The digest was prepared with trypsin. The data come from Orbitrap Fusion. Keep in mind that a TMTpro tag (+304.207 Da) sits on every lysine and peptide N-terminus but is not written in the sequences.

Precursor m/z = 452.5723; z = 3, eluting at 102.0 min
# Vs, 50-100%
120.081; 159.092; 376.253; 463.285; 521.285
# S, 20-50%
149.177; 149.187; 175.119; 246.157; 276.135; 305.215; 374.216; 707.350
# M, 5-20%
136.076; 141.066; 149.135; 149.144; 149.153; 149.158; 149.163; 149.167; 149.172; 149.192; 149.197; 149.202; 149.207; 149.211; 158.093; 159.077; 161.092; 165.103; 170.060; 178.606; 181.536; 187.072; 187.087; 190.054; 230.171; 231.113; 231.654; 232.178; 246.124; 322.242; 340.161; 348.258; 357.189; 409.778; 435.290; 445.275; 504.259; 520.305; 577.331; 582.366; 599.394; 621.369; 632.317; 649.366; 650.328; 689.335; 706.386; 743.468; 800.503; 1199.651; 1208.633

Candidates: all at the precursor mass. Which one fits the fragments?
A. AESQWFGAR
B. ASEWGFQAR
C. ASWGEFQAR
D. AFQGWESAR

Answer: C
Ion matches (b and y): 3 for A, 6 for B, 10 for C and 3 for D.

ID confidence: secure, 99%
Peak identities: 120.08 is F immonium, 158.09 is y1-NH3, 159.08 is internal GE-CO, 159.09 is W immonium, 175.12 is y1, 187.07 is internal GE, 246.16 is y2, 276.14 is internal FQ, 305.22 is whole tag, 348.26 is a1, 357.19 is y3-NH3, 374.22 is y3, 376.25 is b1, 435.29 is a2, 445.28 is b2-H2O, 463.29 is b2, 504.26 is y4-NH3, 521.29 is y4, 621.37 is a3, 632.32 is y5-H2O, 649.37 is b3, 650.33 is y5, 689.34 is y6-H2O, 706.39 is b4, 707.35 is y6